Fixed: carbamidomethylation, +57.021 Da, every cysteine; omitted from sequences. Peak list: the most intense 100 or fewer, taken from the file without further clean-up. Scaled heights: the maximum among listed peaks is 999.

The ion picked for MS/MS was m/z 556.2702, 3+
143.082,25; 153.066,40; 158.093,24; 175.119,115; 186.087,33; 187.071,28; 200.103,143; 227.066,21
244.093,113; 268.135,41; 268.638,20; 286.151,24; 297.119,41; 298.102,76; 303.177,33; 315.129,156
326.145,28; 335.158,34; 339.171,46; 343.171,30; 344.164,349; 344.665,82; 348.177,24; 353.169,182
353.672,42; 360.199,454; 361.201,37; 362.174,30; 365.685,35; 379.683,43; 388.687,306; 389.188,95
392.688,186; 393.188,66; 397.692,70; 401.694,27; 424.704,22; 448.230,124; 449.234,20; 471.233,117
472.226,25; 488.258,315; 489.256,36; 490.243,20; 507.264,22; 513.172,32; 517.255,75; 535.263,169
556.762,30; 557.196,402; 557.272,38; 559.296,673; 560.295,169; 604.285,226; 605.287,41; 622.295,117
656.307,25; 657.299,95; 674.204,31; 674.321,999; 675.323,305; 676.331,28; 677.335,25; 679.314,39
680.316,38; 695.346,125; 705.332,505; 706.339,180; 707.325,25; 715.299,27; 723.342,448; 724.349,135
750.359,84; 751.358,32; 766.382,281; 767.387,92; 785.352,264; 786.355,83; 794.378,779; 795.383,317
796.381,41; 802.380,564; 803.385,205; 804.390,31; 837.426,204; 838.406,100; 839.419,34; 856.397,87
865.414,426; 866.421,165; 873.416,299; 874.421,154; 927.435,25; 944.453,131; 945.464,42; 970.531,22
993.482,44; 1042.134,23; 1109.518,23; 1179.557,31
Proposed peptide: RGSFSSTAAQDAQGQR
ID confidence: 0.99
Other contenders: none
PTMs: none | Precursor mass error: +4.1 ppm | Bonds covered: 12 of 15 | Protein match: Integral membrane protein GPR180 (GPR180, Q86V85) | Position in protein: 26-41 | Taxon: Homo sapiens
Peak annotations:
674.321  y6
794.378  b8
559.296  y5
802.380  y7
705.332  b7-H2O
360.199  y3
723.342  b7
865.414  b9
795.383  b8 13C
488.258  y4
388.687  b8-H2O++
675.323  y6 13C
873.416  y8
766.382  a8
785.352  y7-NH3
604.285  b6-H2O
803.385  y7 13C
837.426  a9
392.688  y7-H2O++
353.169  b7-H2O++
706.339  b7-H2O 13C
535.263  b5
560.295  y5 13C
866.421  b9 13C
315.129  internal AQD
874.421  y8 13C
200.103  internal AQ
724.349  b7 13C
944.453  y9
695.346  a7
448.230  b4
622.295  b6
471.233  y4-NH3
175.119  y1
244.093  internal QD
657.299  y6-NH3
389.188  b8-H2O++ 13C
767.387  a8 13C
856.397  y8-NH3
786.355  y7-NH3 13C
517.255  b5-H2O
397.692  b8++
393.188  y7-H2O++ 13C
993.482  b10
353.672  b7-H2O++ 13C
945.464  y9 13C
268.135  b5++
605.287  b6-H2O 13C
796.381  b8 13C2
361.201  y3 13C
303.177  y2
186.087  internal QG
804.390  y7 13C2
343.171  y3-NH3
362.174  b7++
187.071  internal DA
676.331  y6 13C2
401.694  y7++
143.082  internal AA
656.307  y6-H2O
927.435  y9-NH3
158.093  y1-NH3
286.151  y2-NH3
507.264  a5
268.638  b5++ 13C
449.234  b4 13C

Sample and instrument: Derived from Homo sapiens. Which fragmentation method? HCD.